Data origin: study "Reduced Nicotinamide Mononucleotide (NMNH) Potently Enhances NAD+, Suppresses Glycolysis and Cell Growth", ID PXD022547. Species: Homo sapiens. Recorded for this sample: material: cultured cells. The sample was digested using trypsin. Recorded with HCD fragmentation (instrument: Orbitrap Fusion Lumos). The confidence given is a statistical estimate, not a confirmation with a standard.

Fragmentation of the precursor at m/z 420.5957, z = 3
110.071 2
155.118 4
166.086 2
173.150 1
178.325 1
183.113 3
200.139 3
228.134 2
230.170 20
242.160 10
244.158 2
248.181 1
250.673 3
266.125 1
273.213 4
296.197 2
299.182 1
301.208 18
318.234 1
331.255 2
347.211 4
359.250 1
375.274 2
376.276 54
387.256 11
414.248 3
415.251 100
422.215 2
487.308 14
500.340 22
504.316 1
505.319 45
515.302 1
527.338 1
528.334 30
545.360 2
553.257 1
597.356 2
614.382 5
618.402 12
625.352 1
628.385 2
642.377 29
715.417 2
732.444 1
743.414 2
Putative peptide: [TMT6plex]-ANINIEK[TMT6plex]
ID confidence: very strong, 99%
Mods: a TMT 6/10/11-plex tag on the N-terminus and a TMT 6/10/11-plex tag on K7; Monoisotopic mass: 1258.7651 Da; Precursor mass error: +0.1 ppm; Intensity explained: 87%; Cleavages seen: 6 of 6; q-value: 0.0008; Order taken from the database: none
What each peak is:
b(2) 415.251
y(1) 376.276
y(2) 505.319
b(3) 528.334
b(4) 642.377
a(3) 500.340
cleaved tag 230.170
b(1) 301.208
y(2)-H2O 487.308
y(3) 618.402
a(2) 387.256
a(4) 614.382
a(1) 273.213
int(NI-CO) 200.139
y(2)-H2O²⁺ 244.158
y(4)-NH3 715.417
int(NI) 228.134
y(1)-NH3 359.250
y(4) 732.444
b(4)-NH3 625.352